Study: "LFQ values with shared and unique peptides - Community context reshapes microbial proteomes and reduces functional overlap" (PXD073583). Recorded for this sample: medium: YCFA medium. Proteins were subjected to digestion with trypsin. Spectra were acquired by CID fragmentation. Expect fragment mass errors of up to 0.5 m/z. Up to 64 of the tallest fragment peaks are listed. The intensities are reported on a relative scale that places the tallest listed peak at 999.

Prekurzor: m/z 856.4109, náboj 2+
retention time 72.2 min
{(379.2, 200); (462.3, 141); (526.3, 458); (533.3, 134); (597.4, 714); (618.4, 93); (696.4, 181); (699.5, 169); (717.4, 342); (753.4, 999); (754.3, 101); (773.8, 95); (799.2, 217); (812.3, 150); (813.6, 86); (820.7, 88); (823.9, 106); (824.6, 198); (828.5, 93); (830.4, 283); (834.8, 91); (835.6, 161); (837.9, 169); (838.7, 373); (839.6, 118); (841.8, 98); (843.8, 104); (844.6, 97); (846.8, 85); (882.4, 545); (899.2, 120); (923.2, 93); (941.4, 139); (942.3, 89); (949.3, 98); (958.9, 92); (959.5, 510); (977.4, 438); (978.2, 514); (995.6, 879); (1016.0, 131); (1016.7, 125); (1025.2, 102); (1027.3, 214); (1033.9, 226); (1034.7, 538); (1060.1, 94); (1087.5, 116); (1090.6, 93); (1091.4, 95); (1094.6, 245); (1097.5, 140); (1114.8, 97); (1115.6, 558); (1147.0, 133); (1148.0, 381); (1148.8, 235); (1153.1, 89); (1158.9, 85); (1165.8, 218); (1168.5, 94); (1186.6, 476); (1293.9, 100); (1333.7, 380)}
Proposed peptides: {"ADMTQAVLEGVAFGM(+15.99)R": 0.99}
PTMs: oxidation on M15 | Monoisotopic mass: 1710.8069 Da | Error: +0.2 ppm | Share of listed intensity explained: 51% | Bond coverage: 8 of 15 | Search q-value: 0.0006 | From protein: Xylulose kinase (xylB, A0A1M5ZXK1) | Species: Butyrivibrio fibrisolvens | Residues the ladder does not order: A1-A6, G14-R16
Peak assignments: 379.2 y3, 526.3 y4, 597.4 y5, 696.4 y6, 753.4 y7, 882.4 y8, 995.6 y9, 1094.6 y10, 618.4 b6, 717.4 b7, 830.4 b8, 959.5 b9, 1115.6 b11, 1186.6 b12, 1333.7 b13, 699.5 b7-H2O, 941.4 b9-H2O, 1097.5 b11-H2O, 754.3 y7 M+1, 942.3 b9-H2O M+1